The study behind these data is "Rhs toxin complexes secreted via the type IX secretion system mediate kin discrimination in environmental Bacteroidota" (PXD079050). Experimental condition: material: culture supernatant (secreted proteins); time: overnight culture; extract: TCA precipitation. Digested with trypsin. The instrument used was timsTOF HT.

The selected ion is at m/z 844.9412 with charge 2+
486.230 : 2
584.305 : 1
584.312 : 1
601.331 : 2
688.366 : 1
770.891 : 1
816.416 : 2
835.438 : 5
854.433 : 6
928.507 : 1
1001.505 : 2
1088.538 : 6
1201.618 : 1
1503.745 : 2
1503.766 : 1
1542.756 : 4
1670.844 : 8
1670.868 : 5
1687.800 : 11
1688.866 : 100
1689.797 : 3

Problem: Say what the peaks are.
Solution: 1688.866 -> parent, 1088.538 -> y10, 854.433 -> y8, 835.438 -> b8, 1542.756 -> b15, 601.331 -> b6, 1503.745 -> y14, 1001.505 -> y9, 486.230 -> y4, 816.416 -> y15^2+, 1201.618 -> y11, 584.305 -> b6-NH3, 688.366 -> b7

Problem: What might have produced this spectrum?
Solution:
- GKTNSISFPATVSHDK 99%

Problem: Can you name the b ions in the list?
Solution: b6, b7, b8 and b15.

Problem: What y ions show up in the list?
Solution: y4, y8, y9, y10, y11, y14 and y15.

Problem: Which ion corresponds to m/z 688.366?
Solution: m/z 688.366 = b7; the first 7 residues (GKTNSIS), charge 1+.

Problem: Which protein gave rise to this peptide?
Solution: YceI family protein (D1632_13960, A0A3M7L7F7), residues 130 to 145.